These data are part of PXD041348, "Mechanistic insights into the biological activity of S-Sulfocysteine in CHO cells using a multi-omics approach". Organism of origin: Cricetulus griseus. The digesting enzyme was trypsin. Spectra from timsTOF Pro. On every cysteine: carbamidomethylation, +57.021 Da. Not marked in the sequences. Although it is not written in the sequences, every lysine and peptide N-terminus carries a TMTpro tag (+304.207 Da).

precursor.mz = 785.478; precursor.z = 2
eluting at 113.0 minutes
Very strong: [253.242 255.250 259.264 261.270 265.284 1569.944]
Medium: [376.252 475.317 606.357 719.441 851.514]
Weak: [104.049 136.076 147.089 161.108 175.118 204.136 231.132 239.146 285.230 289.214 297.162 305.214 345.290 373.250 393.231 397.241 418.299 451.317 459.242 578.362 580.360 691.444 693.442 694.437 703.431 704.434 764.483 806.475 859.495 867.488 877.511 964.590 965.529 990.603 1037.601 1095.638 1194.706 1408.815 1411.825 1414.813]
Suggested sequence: AVMISAIEK, 0.90
Modifications: only the fixed ones; Elemental formula: C58[13C]14H126N12[15N]4O19S; Theoretical neutral mass: 1568.9457 Da; Share of listed intensity explained: 31%; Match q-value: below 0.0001; Source protein: Splicing factor 3B subunit 3 (Sf3b3, G3HAF4); Order not shown by the fragments: none
Peak labels: 305.21 [cleaved tag], 376.25 [b1], 451.32 [y1], 475.32 [b2], 578.36 [a3], 580.36 [y2], 606.36 [b3], 691.44 [a4], 693.44 [y3], 719.44 [b4], 764.48 [y4], 806.48 [b5], 851.51 [y5], 859.50 [b6-H2O], 877.51 [b6], 964.59 [y6], 990.60 [b7], 1095.64 [y7], 1194.71 [y8], 1569.94 [precursor]